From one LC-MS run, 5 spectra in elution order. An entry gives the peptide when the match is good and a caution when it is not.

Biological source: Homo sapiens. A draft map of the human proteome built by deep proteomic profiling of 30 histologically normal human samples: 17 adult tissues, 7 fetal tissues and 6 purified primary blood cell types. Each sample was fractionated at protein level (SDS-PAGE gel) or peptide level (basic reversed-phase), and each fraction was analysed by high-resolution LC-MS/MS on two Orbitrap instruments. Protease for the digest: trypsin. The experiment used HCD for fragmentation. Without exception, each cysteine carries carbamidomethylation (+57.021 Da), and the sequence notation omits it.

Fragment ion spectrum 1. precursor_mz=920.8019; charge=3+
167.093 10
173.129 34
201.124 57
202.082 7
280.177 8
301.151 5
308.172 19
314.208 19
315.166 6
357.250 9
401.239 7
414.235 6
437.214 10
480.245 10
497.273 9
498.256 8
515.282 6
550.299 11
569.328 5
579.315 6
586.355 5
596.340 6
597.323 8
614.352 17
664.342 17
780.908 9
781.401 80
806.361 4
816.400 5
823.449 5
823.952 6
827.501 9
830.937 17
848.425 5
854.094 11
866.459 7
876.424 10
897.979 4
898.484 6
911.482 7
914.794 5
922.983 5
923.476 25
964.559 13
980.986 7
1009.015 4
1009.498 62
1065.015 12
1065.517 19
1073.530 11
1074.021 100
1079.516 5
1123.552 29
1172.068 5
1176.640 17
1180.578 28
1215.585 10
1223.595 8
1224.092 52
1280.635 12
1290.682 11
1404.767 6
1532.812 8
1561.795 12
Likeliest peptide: SLLSNVEGDNAVPMQ(deam)HNNRPTQPLK (confidence 35%); SLLSNVEGDNAVPMQHNN(deam)RPTQPLK (confidence 30%); SLLSNVEGDNAVPMQHN(deam)NRPTQPLK (confidence 25%); SLLSNVEGDNAVPMQHNNRPTQ(deam)PLK (confidence 5%)
Fragment assignments, taking the likeliest candidate: 357.250 -> y3, 586.355 -> y5, 1561.795 -> y13, 781.401 -> y13²⁺, 830.937 -> y14²⁺, 866.459 -> y15²⁺, 923.476 -> y16²⁺, 980.986 -> y17²⁺, 1009.498 -> y18²⁺, 1074.021 -> y19²⁺, 1123.552 -> y20²⁺, 1180.578 -> y21²⁺, 1224.092 -> y22²⁺, 816.400 -> y22³⁺, 1280.635 -> y23²⁺, 854.094 -> y23³⁺, 201.124 -> b2, 314.208 -> b3, 401.239 -> b4, 515.282 -> b5, 614.352 -> b6, 569.328 -> y5-NH3, 1065.015 -> y19-H2O²⁺, 1172.068 -> y21-NH3²⁺, 1215.585 -> y22-NH3²⁺, 497.273 -> b5-H2O, 498.256 -> b5-NH3, 596.340 -> b6-H2O, 597.323 -> b6-NH3, 173.129 -> a2, 914.794 -> p-H2O³⁺, 202.082 -> int. SN, 301.151 -> int. SNV, 315.166 -> int. LSN, 414.235 -> int. LSNV, 1065.517 -> y19-H2O²⁺+i

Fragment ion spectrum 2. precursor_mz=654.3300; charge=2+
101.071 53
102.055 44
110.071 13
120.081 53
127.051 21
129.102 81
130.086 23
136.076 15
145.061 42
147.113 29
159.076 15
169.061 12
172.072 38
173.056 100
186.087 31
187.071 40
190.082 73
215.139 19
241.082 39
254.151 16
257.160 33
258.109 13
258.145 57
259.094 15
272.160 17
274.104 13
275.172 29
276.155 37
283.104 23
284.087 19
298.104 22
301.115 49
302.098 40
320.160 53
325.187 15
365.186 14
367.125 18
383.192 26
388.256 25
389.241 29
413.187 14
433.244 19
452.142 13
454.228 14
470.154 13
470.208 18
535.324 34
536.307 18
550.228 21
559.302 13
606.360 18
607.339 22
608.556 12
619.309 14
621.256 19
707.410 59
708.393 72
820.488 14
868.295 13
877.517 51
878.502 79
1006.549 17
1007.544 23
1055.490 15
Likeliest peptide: DGQ(deam)EGITAFLQK (confidence 98%)
Elemental formula: C57H90N14O21
Error: +3.8 ppm
Bonds covered: 10 of 11
Fragment assignments: 147.113 -> y1, 275.172 -> y2, 388.256 -> y3, 535.324 -> y4, 606.360 -> y5, 707.410 -> y6, 820.488 -> y7, 877.517 -> y8, 1006.549 -> y9, 173.056 -> b2, 302.098 -> b3, 129.102 -> y1-H2O, 130.086 -> y1-NH3, 257.160 -> y2-H2O, 258.145 -> y2-NH3, 559.302 -> y10-H2O²⁺, 284.087 -> b3-H2O, 470.154 -> b5-H2O, 145.061 -> a2, 274.104 -> a3, 254.151 -> int. GIT-H2O, 272.160 -> int. GIT, 320.160 -> int. TAF, 433.244 -> int. ITAF, 101.071 -> immonium Q, 102.055 -> immonium E, 120.081 -> immonium F

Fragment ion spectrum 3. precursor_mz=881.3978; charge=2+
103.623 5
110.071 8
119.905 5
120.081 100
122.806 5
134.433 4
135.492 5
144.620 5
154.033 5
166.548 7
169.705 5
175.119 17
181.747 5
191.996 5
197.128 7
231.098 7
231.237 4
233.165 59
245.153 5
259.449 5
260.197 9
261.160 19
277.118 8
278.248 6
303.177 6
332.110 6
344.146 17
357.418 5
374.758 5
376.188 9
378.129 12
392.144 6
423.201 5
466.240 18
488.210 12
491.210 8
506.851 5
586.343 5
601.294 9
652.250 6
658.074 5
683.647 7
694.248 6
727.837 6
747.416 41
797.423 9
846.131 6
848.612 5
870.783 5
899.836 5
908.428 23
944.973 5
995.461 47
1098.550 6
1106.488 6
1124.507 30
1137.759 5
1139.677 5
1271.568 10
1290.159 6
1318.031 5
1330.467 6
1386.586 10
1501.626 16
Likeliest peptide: FLDDFESCPALYQ(deam)R (confidence 99%)
Elemental formula: C79H112N18O26S
Error: +5.4 ppm
Bonds covered: 7 of 13
Fragment assignments: 175.119 -> y1, 908.428 -> y7, 995.461 -> y8, 1124.507 -> y9, 1271.568 -> y10, 1386.586 -> y11, 1501.626 -> y12, 261.160 -> b2, 376.188 -> b3, 491.210 -> b4, 1106.488 -> y9-H2O, 233.165 -> a2, 277.118 -> int. FE, 344.146 -> int. LDD, 378.129 -> int. DDF, 392.144 -> int. DFE, 120.081 -> immonium F

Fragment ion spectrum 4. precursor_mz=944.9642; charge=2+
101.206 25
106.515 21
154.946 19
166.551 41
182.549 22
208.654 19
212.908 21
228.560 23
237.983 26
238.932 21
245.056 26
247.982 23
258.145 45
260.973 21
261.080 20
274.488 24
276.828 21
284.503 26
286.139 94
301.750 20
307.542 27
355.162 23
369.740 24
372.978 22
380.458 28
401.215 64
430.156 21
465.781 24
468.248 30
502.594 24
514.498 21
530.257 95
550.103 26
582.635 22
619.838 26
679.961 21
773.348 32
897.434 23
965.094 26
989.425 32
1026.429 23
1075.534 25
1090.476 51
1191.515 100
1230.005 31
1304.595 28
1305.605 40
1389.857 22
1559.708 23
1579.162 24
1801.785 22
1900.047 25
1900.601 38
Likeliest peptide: DGLVSLLTTSEGADEPQ(deam)R (confidence 90%)
Elemental formula: C78H129N21O33
Error: +4.1 ppm
Bonds covered: 8 of 17
Fragment assignments: 401.215 -> y3, 530.257 -> y4, 773.348 -> y7, 989.425 -> y9, 1090.476 -> y10, 1191.515 -> y11, 1304.595 -> y12, 286.139 -> b3, 258.145 -> a3, 1305.605 -> y12+i

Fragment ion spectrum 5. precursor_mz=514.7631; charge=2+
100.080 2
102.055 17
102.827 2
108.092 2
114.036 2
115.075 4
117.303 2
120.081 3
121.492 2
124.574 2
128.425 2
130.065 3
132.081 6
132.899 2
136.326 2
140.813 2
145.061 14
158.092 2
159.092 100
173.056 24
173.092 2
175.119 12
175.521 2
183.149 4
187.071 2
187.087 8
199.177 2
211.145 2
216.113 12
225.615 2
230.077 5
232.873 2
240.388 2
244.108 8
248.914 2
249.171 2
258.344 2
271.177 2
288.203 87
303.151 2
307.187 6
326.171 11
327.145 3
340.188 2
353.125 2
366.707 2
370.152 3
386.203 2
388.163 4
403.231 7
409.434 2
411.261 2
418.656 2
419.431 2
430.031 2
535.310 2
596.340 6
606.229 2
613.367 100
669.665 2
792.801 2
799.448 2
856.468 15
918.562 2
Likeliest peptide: (carb)-EGWPLDIR (confidence 99%)
Elemental formula: C46H69N13O14
Error: +2.9 ppm
Bonds covered: 6 of 7
Fragment assignments: 175.119 -> y1, 288.203 -> y2, 403.231 -> y3, 613.367 -> y5, 307.187 -> y5²⁺, 799.448 -> y6, 856.468 -> y7, 173.056 -> b1, 230.077 -> b2, 158.092 -> y1-NH3, 271.177 -> y2-NH3, 386.203 -> y3-NH3, 596.340 -> y5-NH3, 145.061 -> a1, 388.163 -> a3, 183.149 -> int. PL-CO, 211.145 -> int. PL, 216.113 -> int. GW-CO, 244.108 -> int. GW, 326.171 -> int. PLD, 102.055 -> immonium E, 159.092 -> immonium W